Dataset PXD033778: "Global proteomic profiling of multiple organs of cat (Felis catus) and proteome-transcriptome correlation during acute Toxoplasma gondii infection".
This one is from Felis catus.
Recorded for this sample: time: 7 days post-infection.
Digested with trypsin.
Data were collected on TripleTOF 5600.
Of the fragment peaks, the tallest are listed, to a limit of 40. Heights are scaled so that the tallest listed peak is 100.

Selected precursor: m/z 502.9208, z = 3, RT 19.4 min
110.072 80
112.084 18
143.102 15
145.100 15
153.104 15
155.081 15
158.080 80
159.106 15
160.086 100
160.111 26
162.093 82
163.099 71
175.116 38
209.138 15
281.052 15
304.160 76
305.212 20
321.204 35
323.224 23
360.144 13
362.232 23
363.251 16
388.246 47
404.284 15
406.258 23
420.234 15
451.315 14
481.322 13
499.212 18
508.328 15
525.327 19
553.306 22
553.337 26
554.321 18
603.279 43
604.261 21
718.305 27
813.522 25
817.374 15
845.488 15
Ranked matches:
- [iTRAQ8plex]-TFHVDSPDER | 0.99
Formula: C58[13C]7H99N18[15N]O22 | Precursor error: -0.8 ppm | Share of listed intensity explained: 31% | Cleavages seen: 7 of 9 | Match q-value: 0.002 | From protein: non-specific serine/threonine protein kinase (AKT2, A0ABI8ANF6) | Residues: 87-96 | Taxon: Felis catus | Order taken from the database: S6-D8
Assigned peaks:
110.072 80 H immonium
112.084 18 none
143.102 15 none
145.100 15 none
153.104 15 none
155.081 15 none
158.080 80 none
159.106 15 none
160.086 100 none
160.111 26 none
162.093 82 none
163.099 71 none
175.116 38 y1
209.138 15 none
281.052 15 none
304.160 76 y2
305.212 20 none
321.204 35 none
323.224 23 none
360.144 13 none
362.232 23 none
363.251 16 none
388.246 47 none
404.284 15 none
406.258 23 b1
420.234 15 none
451.315 14 none
481.322 13 none
499.212 18 y4-NH3
508.328 15 none
525.327 19 a2
553.306 22 none
553.337 26 b2
554.321 18 none
603.279 43 y5
604.261 21 none
718.305 27 y6
813.522 25 none
817.374 15 y7
845.488 15 none